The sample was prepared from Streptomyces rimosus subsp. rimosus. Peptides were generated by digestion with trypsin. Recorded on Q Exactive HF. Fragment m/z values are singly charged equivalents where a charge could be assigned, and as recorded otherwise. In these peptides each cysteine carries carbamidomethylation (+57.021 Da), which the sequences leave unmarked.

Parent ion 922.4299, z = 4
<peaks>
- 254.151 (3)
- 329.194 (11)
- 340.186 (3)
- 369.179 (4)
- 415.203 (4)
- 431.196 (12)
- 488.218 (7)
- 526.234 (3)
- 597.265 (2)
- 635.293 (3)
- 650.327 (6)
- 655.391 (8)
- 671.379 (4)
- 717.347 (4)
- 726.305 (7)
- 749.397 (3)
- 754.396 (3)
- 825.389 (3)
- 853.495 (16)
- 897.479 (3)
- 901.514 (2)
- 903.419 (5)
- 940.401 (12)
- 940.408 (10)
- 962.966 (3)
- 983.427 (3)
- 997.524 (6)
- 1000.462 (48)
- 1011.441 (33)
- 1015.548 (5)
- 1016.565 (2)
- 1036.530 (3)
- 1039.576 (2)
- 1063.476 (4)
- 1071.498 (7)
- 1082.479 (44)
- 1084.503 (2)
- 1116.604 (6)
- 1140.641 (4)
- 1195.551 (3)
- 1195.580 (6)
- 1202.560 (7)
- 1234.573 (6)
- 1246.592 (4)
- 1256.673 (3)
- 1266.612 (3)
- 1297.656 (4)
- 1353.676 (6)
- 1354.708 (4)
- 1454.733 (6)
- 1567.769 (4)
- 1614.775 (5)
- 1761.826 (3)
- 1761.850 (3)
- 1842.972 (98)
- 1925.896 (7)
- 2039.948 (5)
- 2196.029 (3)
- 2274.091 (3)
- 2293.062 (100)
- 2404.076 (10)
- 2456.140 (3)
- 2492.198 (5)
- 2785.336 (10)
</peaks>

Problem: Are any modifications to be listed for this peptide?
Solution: Modifications to report: none.

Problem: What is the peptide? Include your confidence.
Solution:
- STHAEAEVDAALAQPGVDYFCTGPCWPTPTKPGR [very high]

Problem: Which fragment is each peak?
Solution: 329.194 -> y3, 655.391 -> y6, 853.495 -> y8, 1039.576 -> y9, 1353.676 -> y12, 1454.733 -> y13, 1614.775 -> y14, 1761.826 -> y15, 2039.948 -> y17, 2196.029 -> y19, 2293.062 -> y20, 2492.198 -> y22, 1246.592 -> y22++, 526.234 -> b5, 597.265 -> b6, 726.305 -> b7, 825.389 -> b8, 940.401 -> b9, 1011.441 -> b10, 1082.479 -> b11, 1195.551 -> b12, 1266.612 -> b13, 1925.896 -> b19, 2404.076 -> y21-NH3, 1202.560 -> y21-NH3++, 254.151 -> int(PGV), 369.179 -> int(PGVD)